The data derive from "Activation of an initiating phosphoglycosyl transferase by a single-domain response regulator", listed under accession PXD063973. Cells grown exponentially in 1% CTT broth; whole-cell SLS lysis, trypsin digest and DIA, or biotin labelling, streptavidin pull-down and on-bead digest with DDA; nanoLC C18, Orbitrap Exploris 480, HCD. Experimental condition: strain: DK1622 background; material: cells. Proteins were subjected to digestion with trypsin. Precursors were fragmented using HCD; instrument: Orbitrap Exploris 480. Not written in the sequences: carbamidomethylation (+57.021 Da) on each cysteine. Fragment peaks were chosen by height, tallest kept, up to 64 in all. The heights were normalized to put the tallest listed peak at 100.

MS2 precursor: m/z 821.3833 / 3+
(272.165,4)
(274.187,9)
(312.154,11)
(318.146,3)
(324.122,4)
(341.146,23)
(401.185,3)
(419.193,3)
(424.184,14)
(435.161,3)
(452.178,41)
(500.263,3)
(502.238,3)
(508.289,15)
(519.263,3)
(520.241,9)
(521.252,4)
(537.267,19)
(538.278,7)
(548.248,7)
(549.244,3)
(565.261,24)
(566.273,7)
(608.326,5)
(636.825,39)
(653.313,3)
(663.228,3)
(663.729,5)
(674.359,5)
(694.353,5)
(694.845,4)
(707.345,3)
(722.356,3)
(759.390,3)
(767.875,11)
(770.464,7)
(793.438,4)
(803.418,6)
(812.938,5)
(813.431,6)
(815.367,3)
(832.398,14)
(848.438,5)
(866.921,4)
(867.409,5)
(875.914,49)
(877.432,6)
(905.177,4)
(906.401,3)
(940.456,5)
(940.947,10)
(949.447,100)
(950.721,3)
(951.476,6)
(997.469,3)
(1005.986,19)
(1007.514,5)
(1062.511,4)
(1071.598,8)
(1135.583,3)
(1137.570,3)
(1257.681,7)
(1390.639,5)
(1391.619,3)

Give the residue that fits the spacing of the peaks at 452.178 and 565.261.
They sit 113.083 apart, and that matches leucine or isoleucine (L/I) (residue mass 113.084).

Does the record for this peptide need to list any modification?
Yes, modified as follows: cyclisation to pyroglutamate on the N-terminus.

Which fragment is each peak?
324.122: b3, 341.146: PDQ internal, 424.184: a4, 452.178: b4, 508.289: y4, 520.241: QDYL internal, 537.267: a5, 565.261: b5, 608.326: y10++, 636.825: y11++, 694.353: y12++, 767.875: y13++, 815.367: precursor-H2O+++, 832.398: y14++, 848.438: y7, 866.921: y15-H2O++, 867.409: y15-NH3++, 875.914: y15++, 940.456: y16-H2O++, 940.947: y16-NH3++, 949.447: y16++, 997.469: y17-NH3++, 1005.986: y17++

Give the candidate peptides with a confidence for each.
[-17.0265]-QPDQIFSEFDGPRNPQDYLGR
Conf.: 0.99

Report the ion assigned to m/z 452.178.
m/z 452.178 is labelled b4, which refers to the first 4 residues (QPDQ), charge 1+.

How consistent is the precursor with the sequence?
Expected m/z 821.3839; deviation -0.7 ppm.

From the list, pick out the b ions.
b3, b4 and b5.